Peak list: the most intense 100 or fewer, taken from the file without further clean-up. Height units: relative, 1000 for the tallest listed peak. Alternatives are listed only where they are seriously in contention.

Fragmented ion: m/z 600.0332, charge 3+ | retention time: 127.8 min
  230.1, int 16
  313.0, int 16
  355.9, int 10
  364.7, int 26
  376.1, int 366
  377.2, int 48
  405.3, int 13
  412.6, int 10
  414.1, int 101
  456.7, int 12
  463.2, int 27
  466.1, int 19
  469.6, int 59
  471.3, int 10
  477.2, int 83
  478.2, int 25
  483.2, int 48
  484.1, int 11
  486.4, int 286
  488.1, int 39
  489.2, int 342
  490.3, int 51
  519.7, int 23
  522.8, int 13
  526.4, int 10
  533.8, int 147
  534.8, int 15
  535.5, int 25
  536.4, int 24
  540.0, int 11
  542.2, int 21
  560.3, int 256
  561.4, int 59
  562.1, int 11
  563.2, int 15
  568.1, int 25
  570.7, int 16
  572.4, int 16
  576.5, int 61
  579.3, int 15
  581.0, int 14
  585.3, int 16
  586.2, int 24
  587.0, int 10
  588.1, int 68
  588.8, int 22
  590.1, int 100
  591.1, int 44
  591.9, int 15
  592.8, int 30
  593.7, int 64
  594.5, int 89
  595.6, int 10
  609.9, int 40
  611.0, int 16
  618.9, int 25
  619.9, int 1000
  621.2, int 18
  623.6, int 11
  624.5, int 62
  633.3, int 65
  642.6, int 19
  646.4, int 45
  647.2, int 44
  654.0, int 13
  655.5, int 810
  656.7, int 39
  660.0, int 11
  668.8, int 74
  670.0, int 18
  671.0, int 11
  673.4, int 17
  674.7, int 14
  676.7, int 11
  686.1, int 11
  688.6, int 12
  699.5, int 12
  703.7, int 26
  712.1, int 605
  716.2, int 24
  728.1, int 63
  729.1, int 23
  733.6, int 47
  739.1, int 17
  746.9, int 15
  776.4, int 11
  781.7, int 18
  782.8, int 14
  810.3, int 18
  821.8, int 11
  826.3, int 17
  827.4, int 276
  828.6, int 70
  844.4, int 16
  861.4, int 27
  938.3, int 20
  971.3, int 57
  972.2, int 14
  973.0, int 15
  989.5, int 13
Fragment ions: 376.1: y1 +K[+229.1629], 489.2: y2 +L, 560.3: y3 +A, 486.4: y7++, 827.4: b5, 414.1: b5++, 619.9: b9++, 655.5: b10++ +A, 712.1: b11++ +L, 542.2: y3-H2O, 477.2: y7-H2O++, 377.2: y1 isotope, 490.3: y2 isotope, 561.4: y3 isotope, 828.6: b5 isotope
Putative peptide: [+229.1629]-EQIQVPSNLALK[+229.1629]
Est. probability: 99%
PTMs: a TMT 6/10/11-plex tag on the N-terminus and a TMT 6/10/11-plex tag on K12
Molecular formula: C75[13C]8H142N18[15N]2O23
Neutral mass: 1797.078 Da
Order not shown by the fragments: E1-V5, P6-L9

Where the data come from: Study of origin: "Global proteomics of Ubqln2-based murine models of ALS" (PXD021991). Organisms in this study: Homo sapiens and Mus musculus. Sample conditions: material: hippocampus; tmt channels: Ubqln2 knockout and wild type littermates mixed; method: TMT10-plex SPS-MS3, Orbitrap Fusion; fraction: 10. Digestion was done with trypsin. The fragmentation method was CID. The fragment scans are low resolution (about ±0.5 m/z).